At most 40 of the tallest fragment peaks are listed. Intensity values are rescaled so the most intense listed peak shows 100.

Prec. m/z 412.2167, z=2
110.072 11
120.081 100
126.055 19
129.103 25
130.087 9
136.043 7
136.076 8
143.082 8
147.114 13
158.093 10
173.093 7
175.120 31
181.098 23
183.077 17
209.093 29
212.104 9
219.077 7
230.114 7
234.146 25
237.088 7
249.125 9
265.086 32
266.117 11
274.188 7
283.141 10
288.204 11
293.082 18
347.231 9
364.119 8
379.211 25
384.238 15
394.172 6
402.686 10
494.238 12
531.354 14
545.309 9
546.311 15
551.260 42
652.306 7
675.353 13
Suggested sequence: M(diox)EALISK, 90%
Molecular formula: C34H62N8O13S
Cleavages seen: 5 of 6
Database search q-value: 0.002
Observed mass: 822.419 Da
Peaks accounted for:
110.072 11 ?
120.081 100 ?
126.055 19 ?
129.103 25 y1-H2O
130.087 9 y1-NH3
136.043 7 a1
136.076 8 ?
143.082 8 ?
147.114 13 y1
158.093 10 ?
173.093 7 ?
175.120 31 ?
181.098 23 ?
183.077 17 ?
209.093 29 ?
212.104 9 ?
219.077 7 ?
230.114 7 ?
234.146 25 y2
237.088 7 ?
249.125 9 ?
265.086 32 a2
266.117 11 ?
274.188 7 ?
283.141 10 ?
288.204 11 ?
293.082 18 b2
347.231 9 y3
364.119 8 b3
379.211 25 ?
384.238 15 ?
394.172 6 ?
402.686 10 ?
494.238 12 ?
531.354 14 y5
545.309 9 ?
546.311 15 ?
551.260 42 ?
652.306 7 ?
675.353 13 ?

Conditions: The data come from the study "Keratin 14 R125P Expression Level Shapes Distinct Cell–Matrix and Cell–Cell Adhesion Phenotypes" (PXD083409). Species sampled: Homo sapiens. Recorded for this sample: material: integrin adhesion complexes from keratinocytes; time: 72 h culture; extract: DTBP-crosslinked integrin adhesion complex isolation, in-gel trypsin digestion. Proteolysis: trypsin. MS used: Q Exactive HF.